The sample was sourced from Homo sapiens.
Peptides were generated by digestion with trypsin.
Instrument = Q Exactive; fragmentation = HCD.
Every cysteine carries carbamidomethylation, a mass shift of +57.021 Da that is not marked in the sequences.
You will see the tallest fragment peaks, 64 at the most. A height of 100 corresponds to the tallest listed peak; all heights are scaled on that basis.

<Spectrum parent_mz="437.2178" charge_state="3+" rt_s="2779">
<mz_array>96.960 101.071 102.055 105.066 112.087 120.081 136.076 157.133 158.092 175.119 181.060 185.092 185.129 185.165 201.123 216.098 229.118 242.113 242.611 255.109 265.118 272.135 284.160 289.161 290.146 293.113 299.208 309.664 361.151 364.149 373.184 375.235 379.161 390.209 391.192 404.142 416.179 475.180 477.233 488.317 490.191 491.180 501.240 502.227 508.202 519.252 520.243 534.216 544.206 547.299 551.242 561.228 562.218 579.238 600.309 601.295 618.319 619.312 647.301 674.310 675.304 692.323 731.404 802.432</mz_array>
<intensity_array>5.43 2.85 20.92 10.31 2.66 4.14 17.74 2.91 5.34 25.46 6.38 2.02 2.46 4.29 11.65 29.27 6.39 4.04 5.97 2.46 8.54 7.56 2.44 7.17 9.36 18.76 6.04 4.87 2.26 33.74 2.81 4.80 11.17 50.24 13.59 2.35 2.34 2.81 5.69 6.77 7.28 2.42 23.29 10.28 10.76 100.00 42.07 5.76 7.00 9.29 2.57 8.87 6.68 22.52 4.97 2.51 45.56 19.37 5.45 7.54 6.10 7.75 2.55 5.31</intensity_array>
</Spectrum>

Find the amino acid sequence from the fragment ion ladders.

Since the precursor at m/z 437.2178 has charge 3+, its neutral mass is 1308.632 Da.

y ladder (C-terminus first), start = water + proton (19.018):
y1 175.119: +156.101 = R
y2 289.161: +114.042 = N
y3 390.209: +101.048 = T
y4 519.252: +129.043 = E
y5 618.319: +99.067 = V
y6 731.404: +113.085 = L/I
The whole peptide (MH+) lies 578.23 above the last y ion, matching residues left unassigned

b-ion series, N-terminus onward, starting at 1.007 (a proton):
b2 216.098: +215.091 = a mass that would fit N + T, or Q + S
b3 379.161: +163.063 = Y
b4 508.202: +129.041 = E
b5 579.238: +71.036 = A
b6 692.323: +113.085 = L/I

Combined: [gap 215.091]YEALVETNR. These steps give only the mass of each gap. Mass does not tell L from I, so L stands for either.

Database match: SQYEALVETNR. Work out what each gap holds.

215.091: SQ, 215.091 by calculation
The peptide's calculated mass is 1308.631 Da.

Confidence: 98%
Fragment annotation:
101.071 → Q immonium
102.055 → E immonium
112.087 → R-NH3 immonium
136.076 → Y immonium
157.133 → int. AL-CO
158.092 → y1-NH3
175.119 → y1
185.129 → int. AL
201.123 → int. VE-CO
216.098 → b2
229.118 → int. VE
265.118 → int. YE-CO
272.135 → y2-NH3
289.161 → y2
293.113 → int. YE
309.664 → y5^2
361.151 → b3-H2O
364.149 → int. YEA
373.184 → y3-NH3
379.161 → b3
390.209 → y3
477.233 → int. YEAL
490.191 → b4-H2O
491.180 → b4-NH3
501.240 → y4-H2O
502.227 → y4-NH3
508.202 → b4
519.252 → y4
551.242 → a5
561.228 → b5-H2O
562.218 → b5-NH3
579.238 → b5
600.309 → y5-H2O
601.295 → y5-NH3
618.319 → y5
674.310 → b6-H2O
675.304 → b6-NH3
692.323 → b6
731.404 → y6